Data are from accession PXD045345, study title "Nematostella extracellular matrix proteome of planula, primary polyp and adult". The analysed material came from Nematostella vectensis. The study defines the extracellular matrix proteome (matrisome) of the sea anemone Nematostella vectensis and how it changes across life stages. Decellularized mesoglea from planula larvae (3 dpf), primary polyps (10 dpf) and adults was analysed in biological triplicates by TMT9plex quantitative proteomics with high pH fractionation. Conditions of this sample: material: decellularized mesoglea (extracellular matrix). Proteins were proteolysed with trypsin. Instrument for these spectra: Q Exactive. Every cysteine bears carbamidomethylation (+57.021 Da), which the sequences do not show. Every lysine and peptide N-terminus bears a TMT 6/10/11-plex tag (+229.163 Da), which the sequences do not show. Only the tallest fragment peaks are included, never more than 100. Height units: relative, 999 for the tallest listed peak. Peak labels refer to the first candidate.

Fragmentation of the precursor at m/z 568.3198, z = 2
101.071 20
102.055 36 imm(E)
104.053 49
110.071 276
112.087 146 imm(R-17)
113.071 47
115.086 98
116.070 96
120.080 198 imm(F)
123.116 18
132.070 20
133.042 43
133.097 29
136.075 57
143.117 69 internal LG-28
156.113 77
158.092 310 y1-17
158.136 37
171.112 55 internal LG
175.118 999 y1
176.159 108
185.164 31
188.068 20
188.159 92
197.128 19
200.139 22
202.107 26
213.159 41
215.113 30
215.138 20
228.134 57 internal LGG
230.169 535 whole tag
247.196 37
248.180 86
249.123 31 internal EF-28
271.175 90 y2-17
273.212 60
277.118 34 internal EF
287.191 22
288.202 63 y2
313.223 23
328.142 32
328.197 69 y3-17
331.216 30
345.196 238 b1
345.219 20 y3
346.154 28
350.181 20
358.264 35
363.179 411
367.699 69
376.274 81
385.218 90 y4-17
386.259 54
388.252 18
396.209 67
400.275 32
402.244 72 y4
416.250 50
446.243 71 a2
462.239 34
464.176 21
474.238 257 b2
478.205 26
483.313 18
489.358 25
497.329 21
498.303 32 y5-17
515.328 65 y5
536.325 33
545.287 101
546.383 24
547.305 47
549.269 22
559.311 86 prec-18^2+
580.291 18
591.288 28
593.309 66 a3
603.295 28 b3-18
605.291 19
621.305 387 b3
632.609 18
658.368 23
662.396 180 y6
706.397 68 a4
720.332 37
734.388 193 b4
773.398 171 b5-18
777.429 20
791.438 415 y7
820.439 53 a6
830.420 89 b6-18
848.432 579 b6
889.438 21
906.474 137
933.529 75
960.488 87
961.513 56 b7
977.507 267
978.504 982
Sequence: DEFLGGLR
How sure: 0.99
Formula: C48[13C]4H83N12[15N]O15; Monoisotopic mass: 1134.6236 Da; Precursor mass error: +1.3 ppm; Matched intensity: 57%; Backbone bonds with an ion: 7 of 7; Residues the ladder does not order: none